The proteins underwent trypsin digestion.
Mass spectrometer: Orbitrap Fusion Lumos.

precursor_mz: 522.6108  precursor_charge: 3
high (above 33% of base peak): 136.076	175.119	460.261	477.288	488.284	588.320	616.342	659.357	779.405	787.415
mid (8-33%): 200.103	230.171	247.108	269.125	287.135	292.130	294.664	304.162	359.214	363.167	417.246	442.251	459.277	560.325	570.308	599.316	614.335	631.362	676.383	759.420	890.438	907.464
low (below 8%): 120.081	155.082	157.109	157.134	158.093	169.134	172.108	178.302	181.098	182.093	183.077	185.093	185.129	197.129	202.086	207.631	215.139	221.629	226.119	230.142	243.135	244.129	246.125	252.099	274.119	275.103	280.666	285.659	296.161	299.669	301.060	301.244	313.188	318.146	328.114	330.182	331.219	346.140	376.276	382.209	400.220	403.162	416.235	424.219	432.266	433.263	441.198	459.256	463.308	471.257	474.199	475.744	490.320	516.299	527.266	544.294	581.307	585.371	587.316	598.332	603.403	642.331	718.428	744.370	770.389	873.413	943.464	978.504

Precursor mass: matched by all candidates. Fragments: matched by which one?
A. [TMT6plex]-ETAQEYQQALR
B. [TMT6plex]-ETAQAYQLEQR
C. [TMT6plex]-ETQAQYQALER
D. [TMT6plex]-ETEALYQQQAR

[TMT6plex]-ETQAQYQALER, listed as C. b and y ions with a match: 5 for A, 5 for B, 13 for C and 3 for D.

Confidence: 99%
Identified fragments: 175.119 [y1], 304.162 [y2], 417.246 [y3], 488.284 [y4], 616.342 [y5], 779.405 [y6], 907.464 [y7], 978.504 [y8], 359.214 [b1], 460.261 [b2], 588.320 [b3], 659.357 [b4], 787.415 [b5], 157.109 [y1-18], 158.093 [y1-17], 287.135 [y2-17], 400.220 [y3-17], 471.257 [y4-17], 598.332 [y5-18], 599.316 [y5-17], 299.669 [y5-18^2], 890.438 [y7-17], 442.251 [b2-18], 570.308 [b3-18], 642.331 [b4-17], 770.389 [b5-17], 331.219 [a1], 432.266 [a2], 560.325 [a3], 631.362 [a4], 759.420 [a5], 157.134 [int AL-28], 172.108 [int QA-28], 185.129 [int AL], 200.103 [int QA], 215.139 [int LE-28], 243.135 [int LE], 292.130 [int QY], 313.188 [int QAL], 363.167 [int AQY], 136.076 [imm Y], 230.171 [tag ion]